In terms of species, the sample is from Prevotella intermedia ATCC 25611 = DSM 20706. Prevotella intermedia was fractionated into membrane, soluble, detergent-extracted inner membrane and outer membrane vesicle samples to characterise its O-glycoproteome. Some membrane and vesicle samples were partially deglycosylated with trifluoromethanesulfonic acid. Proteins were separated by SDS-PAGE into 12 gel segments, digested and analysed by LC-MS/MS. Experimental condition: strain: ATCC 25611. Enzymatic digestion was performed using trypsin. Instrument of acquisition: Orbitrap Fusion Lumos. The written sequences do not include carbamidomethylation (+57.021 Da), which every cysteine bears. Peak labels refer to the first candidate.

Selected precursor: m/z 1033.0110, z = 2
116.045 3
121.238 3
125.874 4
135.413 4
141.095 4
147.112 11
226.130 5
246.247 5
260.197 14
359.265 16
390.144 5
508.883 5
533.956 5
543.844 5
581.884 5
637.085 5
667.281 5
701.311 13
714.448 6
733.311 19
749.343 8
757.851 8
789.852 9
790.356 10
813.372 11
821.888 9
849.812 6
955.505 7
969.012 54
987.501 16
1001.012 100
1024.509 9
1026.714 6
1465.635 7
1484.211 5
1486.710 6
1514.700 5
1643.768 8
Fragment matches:
147.112,y1 +K
260.197,y2 +L
359.265,y3 +V
714.448,y6 +NLQ
390.144,b4
733.311,b14^2
789.852,b15^2 +L
667.281,b13-H2O^2
1514.700,b15-CH4SO
1001.012,parent-CH4SO^2
790.356,b15^2 iso1
Proposed peptide: M(+15.99)GGQM(+15.99)GGDRVTTQNLQVLK, highly likely, 90%
Mass error: -0.9 ppm; Matched intensity: 47%; Backbone bonds with an ion: 7 of 18; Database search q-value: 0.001; Source protein: Large ribosomal subunit protein uL3 (rplC, A0A0S3UJT6); Protein positions: 160-178; Taxon: Prevotella intermedia; Precursor neutral mass: 2064.007 Da; Order not fixed by the main ion series: M1-Q4, M5-Q13